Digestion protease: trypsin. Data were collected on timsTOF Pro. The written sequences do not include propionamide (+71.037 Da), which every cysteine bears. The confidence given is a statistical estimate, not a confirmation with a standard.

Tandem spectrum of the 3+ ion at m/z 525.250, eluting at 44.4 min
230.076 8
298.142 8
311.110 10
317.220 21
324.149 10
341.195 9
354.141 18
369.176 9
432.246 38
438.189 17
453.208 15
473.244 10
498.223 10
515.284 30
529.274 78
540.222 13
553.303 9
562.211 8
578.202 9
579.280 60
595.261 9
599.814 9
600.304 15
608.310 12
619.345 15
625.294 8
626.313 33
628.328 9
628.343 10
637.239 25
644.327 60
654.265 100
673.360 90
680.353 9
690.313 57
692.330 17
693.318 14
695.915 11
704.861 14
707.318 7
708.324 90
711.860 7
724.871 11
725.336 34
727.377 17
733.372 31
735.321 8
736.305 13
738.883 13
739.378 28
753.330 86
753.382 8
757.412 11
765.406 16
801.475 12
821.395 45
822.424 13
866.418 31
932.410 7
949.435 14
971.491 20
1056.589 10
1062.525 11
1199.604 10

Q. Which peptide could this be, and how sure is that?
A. NWHTDVIEM[Oxidation]N[Deamidated]GIK
Assignment confidence: 99%

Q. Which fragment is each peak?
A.
317.220,y3
354.141,int(HTD)
432.246,y4
438.189,b3
453.208,int(HTDV)
515.284,y5-CH4SO
540.222,int(WHTD)
579.280,y5
637.239,b5-NH3
644.327,y6-CH4SO
654.265,b5
690.313,y6-H2O
708.324,y6
725.336,a6
735.321,b6-H2O
736.305,b6-NH3
753.330,b6
757.412,y7-CH4SO
866.418,b7